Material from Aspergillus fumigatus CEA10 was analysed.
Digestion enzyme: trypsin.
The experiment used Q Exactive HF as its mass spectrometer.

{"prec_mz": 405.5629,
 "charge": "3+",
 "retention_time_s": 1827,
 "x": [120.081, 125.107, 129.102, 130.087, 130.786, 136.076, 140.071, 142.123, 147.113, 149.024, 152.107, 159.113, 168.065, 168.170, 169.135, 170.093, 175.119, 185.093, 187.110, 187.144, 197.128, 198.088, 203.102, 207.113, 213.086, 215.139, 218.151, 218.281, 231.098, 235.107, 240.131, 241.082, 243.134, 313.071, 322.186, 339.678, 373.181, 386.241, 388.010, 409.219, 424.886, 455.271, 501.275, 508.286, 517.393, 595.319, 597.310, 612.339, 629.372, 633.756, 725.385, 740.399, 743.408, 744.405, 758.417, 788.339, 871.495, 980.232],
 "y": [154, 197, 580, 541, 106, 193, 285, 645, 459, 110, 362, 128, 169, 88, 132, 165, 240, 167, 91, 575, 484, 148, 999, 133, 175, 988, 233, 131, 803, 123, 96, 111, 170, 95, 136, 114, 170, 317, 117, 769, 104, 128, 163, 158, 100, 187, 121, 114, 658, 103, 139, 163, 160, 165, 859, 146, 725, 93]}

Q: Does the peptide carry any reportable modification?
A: None to report.

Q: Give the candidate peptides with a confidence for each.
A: LTELESRPAAK
Chance of being right: 99%

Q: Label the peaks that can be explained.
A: 215.139 [b2] | 758.417 [y7] | 871.495 [y8] | 629.372 [y6] | 129.102 [y1-H2O] | 187.144 [a2] | 130.087 [y1-NH3] | 197.128 [b2-H2O] | 147.113 [y1] | 386.241 [y4] | 218.151 [y2] | 373.181 [internal ESR] | 740.399 [y7-H2O] | 612.339 [y6-NH3]

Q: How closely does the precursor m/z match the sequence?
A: Calc. m/z 405.5628, error +0.2 ppm.

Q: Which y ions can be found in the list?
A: y1, y2, y4, y6, y7 and y8.

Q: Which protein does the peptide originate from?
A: Acetyl-CoA carboxylase (CUT6, A0A9P8NP38), residues 1004 to 1014.

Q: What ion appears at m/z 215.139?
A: The signal at m/z 215.139 corresponds to b2, namely the first 2 residues (LT), charge 1+.